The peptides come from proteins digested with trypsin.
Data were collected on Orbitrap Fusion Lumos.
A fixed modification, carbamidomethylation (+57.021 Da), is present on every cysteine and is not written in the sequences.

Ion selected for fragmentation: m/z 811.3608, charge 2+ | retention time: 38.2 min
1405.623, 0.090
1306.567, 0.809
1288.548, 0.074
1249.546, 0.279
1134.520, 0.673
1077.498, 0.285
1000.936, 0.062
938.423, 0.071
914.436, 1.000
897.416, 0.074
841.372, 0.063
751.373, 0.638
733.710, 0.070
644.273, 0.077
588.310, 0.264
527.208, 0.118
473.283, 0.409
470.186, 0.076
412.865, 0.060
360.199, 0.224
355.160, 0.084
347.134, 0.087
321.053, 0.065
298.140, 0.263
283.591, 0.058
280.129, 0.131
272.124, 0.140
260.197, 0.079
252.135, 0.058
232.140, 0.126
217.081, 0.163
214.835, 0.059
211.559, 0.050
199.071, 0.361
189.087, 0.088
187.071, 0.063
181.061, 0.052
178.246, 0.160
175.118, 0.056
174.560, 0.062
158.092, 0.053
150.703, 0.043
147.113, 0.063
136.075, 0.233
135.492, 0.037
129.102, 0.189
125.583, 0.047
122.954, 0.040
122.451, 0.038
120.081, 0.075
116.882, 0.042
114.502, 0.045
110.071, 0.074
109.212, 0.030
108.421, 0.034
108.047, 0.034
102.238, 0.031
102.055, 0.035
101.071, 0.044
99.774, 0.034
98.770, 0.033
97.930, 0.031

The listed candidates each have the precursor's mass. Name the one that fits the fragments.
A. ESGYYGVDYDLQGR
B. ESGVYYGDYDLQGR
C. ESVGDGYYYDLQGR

Select C (ESVGDGYYYDLQGR). Matched b and y ions per candidate: 8 for A, 9 for B and 12 for C.

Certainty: 99%
Peak labels: 101.07 (imm Q); 102.06 (a1); 136.08 (imm Y); 158.09 (y1-NH3); 175.12 (y1); 189.09 (a2); 199.07 (b2-H2O); 217.08 (b2); 232.14 (y2); 272.12 (internal VGD); 298.14 (b3-H2O); 355.16 (b4-H2O); 360.20 (y3); 470.19 (b5-H2O); 473.28 (y4); 527.21 (b6-H2O); 588.31 (y5); 751.37 (y6); 897.42 (y7-NH3); 914.44 (y7); 1077.50 (y8); 1134.52 (y9); 1249.55 (y10); 1288.55 (y11-H2O); 1306.57 (y11)